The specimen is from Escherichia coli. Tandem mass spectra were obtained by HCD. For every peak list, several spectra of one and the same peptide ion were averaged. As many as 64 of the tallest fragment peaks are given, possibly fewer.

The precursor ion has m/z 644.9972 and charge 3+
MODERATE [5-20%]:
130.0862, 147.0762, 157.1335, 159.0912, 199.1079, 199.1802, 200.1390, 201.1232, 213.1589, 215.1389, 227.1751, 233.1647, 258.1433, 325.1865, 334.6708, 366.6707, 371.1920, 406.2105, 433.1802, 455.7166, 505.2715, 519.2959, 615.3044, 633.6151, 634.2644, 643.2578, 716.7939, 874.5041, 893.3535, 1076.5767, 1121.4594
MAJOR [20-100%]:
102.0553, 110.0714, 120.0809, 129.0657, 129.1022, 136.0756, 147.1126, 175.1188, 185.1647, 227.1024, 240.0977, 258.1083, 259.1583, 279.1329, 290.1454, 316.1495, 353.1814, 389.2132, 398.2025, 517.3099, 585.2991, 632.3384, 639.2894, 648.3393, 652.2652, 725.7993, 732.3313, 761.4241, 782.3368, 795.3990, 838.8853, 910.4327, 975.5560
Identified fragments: {"y1+": 147.1126, "y3+": 406.2105, "y4+": 519.2959, "y5+": 648.3393, "y6+": 761.4241, "y7+": 874.5041, "y8+": 975.5560, "b5+": 585.2991, "b6+": 732.3313, "b6++": 366.6707, "y1-H2O+": 129.1022, "y1-NH3+": 130.0862, "y2-NH3+": 258.1433, "a2+": 215.1389, "imm E": 102.0553}
Likeliest peptide: IERGEM(+15.99)PETLLEIMQK
Conf.: 99%
Other possibilities: -
PTMs: oxidation on M6; Molecular formula: C82H141N21O28S2; Calculated mass: 1931.9696 Da; Source protein: Universal stress protein D (uspD, P0AAB8); Residues: 86-101; Protein's organism: Escherichia coli; Order not shown by the fragments: I1-E5, P7-E8, M14-Q15